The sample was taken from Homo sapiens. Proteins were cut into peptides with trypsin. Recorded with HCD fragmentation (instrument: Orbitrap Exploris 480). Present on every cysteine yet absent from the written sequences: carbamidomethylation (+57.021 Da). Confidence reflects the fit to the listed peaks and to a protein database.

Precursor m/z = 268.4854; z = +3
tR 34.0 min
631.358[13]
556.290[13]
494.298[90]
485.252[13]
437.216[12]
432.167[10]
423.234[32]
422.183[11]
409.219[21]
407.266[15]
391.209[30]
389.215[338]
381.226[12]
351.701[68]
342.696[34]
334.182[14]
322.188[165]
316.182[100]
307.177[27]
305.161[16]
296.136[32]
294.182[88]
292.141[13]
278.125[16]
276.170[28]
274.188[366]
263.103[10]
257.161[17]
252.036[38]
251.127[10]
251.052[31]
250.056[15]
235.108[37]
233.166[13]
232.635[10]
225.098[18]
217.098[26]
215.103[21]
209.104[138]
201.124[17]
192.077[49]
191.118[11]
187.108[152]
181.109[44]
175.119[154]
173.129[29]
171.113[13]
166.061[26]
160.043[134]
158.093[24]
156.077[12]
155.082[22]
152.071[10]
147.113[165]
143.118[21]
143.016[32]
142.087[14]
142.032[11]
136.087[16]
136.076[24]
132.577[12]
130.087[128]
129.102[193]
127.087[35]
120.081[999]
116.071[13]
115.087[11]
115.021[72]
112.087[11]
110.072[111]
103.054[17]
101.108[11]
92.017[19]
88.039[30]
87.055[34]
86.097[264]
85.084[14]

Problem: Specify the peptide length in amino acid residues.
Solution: 7 amino acid residues.

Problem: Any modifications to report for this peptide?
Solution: The answer is no.

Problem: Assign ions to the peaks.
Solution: 86.097 immonium L/I; 101.108 immonium K; 110.072 immonium H; 120.081 immonium F; 129.102 y1-18; 130.087 y1-17; 147.113 y1; 155.082 b2-18; 173.129 internal SL-28; 181.109 internal AH-28; 201.124 internal SL; 209.104 internal AH; 225.098 internal HS; 276.170 y2-18; 278.125 internal AHS-18; 292.141 b3-18; 294.182 y2; 296.136 internal AHS; 307.177 y5-18^2+; 316.182 y5^2+; 342.696 y6-18^2+; 351.701 y6^2+; 407.266 y3; 409.219 internal AHSL; 485.252 internal HSLF; 494.298 y4; 631.358 y5

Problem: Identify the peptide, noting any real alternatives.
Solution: TAHSLFK [secure]

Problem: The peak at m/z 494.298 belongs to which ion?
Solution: Ion: y4. m/z: 494.298. Corresponds to the last 4 residues (SLFK), charge 1+.

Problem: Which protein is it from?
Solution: Exportin-2 (CSE1L, P55060), residues 152 to 158.